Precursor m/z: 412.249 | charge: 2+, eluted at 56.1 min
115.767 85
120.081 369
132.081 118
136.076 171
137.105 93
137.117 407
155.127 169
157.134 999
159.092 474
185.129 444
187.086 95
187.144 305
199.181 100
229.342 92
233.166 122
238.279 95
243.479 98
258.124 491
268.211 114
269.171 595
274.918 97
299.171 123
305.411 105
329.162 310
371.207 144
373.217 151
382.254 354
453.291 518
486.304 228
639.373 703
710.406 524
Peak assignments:
- y1, 155.127
- y2, 269.171
- y3, 382.254
- y4, 453.291
- y5, 639.373
- y6, 710.406
- b2, 185.129
- b3, 371.207
- y1-H2O, 137.117
- a2, 157.134
- int. AW, 258.124
- int. ALN, 299.171
- int. AWA, 329.162
- imm(W), 159.092
Call: IAWALNK[Label:13C(6)15N(2)]
Conf.: high, 99%
PTMs: a heavy SILAC label on K7
Calculated mass: 822.4843 Da
Bond coverage: 6 of 6
Precursor neutral mass: 822.483 Da
Stretches of unproven order: none

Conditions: This sample is of Homo sapiens origin. The sample: strain: MKN-45; material: cells; health: stomach cancer; fraction: fraction 7. Digestion protease: trypsin. MS instrument: Q Exactive | fragmentation: HCD.